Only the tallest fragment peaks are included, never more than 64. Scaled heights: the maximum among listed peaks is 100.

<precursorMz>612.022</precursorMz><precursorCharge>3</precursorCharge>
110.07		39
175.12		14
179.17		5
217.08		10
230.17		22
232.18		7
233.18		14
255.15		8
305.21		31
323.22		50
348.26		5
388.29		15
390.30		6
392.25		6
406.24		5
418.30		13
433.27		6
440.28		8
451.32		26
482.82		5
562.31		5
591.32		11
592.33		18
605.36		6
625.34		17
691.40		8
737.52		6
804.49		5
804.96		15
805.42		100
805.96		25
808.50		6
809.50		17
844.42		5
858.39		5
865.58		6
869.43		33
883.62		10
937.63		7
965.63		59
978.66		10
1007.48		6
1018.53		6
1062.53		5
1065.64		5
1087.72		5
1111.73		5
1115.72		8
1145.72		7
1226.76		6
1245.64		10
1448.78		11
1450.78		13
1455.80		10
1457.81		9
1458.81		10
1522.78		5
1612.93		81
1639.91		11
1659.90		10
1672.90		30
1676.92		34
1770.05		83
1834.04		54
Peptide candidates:
1. (tmtpro)-IK(tmtpro)DPM(ox)PQGAPR [good, 90%]
Modifications: a TMTpro tag on the N-terminus, a TMTpro tag on K2 and oxidation on M5 | Intensity explained: 23% | Backbone bonds with an ion: 4 of 10 | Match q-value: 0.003 | Observed mass: 1833.044 Da
Fragment annotation: {"y1": 175.12, "y2-17": 255.15, "tag ion": 305.21, "a1": 390.30, "b1": 418.30, "b5(2+)": 605.36, "y6": 625.34, "y8": 869.43, "a3": 937.63, "b3": 965.63, "b5-64": 1145.72, "parent": 1834.04}

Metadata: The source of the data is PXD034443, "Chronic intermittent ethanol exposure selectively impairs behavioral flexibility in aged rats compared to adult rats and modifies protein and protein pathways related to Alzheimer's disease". Organism: Rattus norvegicus. Sample conditions: material: hippocampus; time: aged (70 weeks old at start); tmt mix: ethanol gavage and water gavage rats; fraction: 10. The protease here was trypsin. Recorded on Q Exactive HF.